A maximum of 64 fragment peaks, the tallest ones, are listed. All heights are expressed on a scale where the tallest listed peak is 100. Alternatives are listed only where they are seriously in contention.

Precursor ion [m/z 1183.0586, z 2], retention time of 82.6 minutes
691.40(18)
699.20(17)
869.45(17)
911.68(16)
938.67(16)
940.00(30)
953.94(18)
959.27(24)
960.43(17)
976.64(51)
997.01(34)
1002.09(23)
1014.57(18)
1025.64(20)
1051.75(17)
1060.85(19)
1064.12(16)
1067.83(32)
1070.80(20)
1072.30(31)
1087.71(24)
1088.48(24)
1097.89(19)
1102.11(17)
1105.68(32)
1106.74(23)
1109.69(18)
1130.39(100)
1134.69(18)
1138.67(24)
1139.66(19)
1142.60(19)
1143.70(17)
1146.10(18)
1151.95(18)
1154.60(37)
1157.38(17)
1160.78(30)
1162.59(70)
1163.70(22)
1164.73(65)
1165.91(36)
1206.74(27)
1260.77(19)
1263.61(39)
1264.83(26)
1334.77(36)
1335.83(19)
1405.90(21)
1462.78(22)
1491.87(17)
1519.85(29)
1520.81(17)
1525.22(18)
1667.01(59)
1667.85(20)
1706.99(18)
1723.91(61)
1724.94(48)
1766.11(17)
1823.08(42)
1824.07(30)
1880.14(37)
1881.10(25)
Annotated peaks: 691.40 y5; 976.64 y7; 1105.68 y8; 1162.59 y9; 1263.61 y10; 1334.77 y11; 1405.90 y12; 1519.85 y13; 1667.01 y14; 1723.91 y15; 1823.08 y16; 1880.14 y17; 997.01 y18++; 1260.77 b13; 1087.71 y8-H2O; 1706.99 y15-NH3; 1014.57 b10-NH3; 1106.74 y8 isotope; 1163.70 y9 isotope; 1335.83 y11 isotope; 1520.81 y13 isotope; 1667.85 y14 isotope; 1724.94 y15 isotope; 1824.07 y16 isotope; 1881.10 y17 isotope
Top candidate: NEEIGVGFNAATGEWVNM(+57.02)IEK - possible / NEEIGVGFNAATGEWVNMIE(+57.02)K - unlikely
Observed mass: 2364.103 Da

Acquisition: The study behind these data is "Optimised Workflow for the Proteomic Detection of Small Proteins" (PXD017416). The sample under study is from Bacillus subtilis subsp. subtilis str. 168. Experimental condition: strain: 168 trp+; material: cells (intracellular proteins); extract: Lys-C digest; method: LTQ Orbitrap Elite, CID. The fragmentation method was CID. Fragment m/z values are accurate only to about 0.5.